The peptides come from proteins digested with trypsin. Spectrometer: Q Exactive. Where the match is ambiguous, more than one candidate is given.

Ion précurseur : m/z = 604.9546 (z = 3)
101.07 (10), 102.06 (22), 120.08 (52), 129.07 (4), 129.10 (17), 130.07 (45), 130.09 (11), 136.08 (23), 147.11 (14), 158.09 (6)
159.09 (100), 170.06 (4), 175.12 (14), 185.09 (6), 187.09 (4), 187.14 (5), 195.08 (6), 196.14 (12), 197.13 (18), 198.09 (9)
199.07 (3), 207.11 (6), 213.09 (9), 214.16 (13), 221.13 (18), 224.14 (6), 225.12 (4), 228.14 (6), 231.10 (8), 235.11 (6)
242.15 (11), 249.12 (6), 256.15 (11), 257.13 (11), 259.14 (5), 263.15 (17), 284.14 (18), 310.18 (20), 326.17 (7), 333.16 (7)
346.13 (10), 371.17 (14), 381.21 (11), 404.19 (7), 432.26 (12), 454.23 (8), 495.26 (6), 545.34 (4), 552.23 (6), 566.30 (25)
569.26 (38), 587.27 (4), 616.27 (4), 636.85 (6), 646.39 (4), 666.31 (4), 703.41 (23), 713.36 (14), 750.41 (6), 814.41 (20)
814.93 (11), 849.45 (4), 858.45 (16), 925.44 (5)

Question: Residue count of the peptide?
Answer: Its length is 15 residues.

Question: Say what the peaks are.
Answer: y1 = 147.11; y2 = 310.18; y3 = 381.21; y4 = 495.26; y5 = 566.30; y6 = 713.36; y7 = 814.41; b2 = 242.15; b5 = 587.27; y1-H2O = 129.10; y1-NH3 = 130.09; y8-H2O = 925.44; b2-H2O = 224.14; b2-NH3 = 225.12; b3-NH3 = 326.17; b4-H2O = 454.23; b5-H2O = 569.26; b6-H2O = 666.31; a1 = 101.07; a2 = 214.16; internal DP-CO = 185.09; internal AY-CO = 207.11; internal DP = 213.09; internal TF-CO = 221.13; internal TE = 231.10; internal AY = 235.11; internal TF = 249.12; internal PW-CO = 256.15; internal ANA = 257.13; internal PW = 284.14; internal FAN = 333.16; internal TED = 346.13; internal FANA = 404.19; immonium E = 102.06; immonium F = 120.08; immonium Y = 136.08; immonium W = 159.09

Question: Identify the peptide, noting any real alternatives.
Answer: QLTEDPWETFANAYK 99%

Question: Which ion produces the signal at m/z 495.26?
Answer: The ion y4 gives the peak at m/z 495.26; it corresponds to the last 4 residues (NAYK), charge 1+.